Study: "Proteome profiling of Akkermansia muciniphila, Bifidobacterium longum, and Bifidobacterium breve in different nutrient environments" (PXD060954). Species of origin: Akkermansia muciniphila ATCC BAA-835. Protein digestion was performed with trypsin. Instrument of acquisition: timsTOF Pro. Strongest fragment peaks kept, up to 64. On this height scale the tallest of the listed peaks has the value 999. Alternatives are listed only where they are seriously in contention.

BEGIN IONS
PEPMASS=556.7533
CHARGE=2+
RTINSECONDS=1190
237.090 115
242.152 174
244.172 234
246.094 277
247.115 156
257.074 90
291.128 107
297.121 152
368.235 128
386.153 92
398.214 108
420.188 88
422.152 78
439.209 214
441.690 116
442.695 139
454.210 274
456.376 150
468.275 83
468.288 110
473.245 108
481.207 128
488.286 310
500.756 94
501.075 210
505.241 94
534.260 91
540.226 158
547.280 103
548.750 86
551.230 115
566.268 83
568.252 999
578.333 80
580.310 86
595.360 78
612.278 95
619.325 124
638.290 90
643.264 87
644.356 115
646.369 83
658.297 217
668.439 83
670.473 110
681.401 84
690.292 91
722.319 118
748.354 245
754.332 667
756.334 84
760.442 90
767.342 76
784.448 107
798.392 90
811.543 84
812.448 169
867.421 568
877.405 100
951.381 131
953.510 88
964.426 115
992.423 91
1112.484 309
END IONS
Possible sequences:
- MNLWNFC(+57.02)K, confident
Mods: carbamidomethylation on C7
Elemental formula: C50H73N13O12S2
Precursor error: -2.0 ppm
Share of listed intensity explained: 30%
Backbone bonds with an ion: 4 of 7
Protein match: Acyltransferase 3 (Amuc_0773, B2UQ73)
Neutral mass: 1111.492 Da
Order not shown by the fragments: M1-N2, F6-K8
Fragment assignments:
| m/z | ion |
|---|---|
| 454.21 | y3 +FC(+57.02)K |
| 568.25 | y4 +N |
| 754.33 | y5 +W |
| 867.42 | y6 +L |
| 246.09 | b2 +MN |
| 551.23 | y4-NH3 |
| 964.43 | y7-NH3 |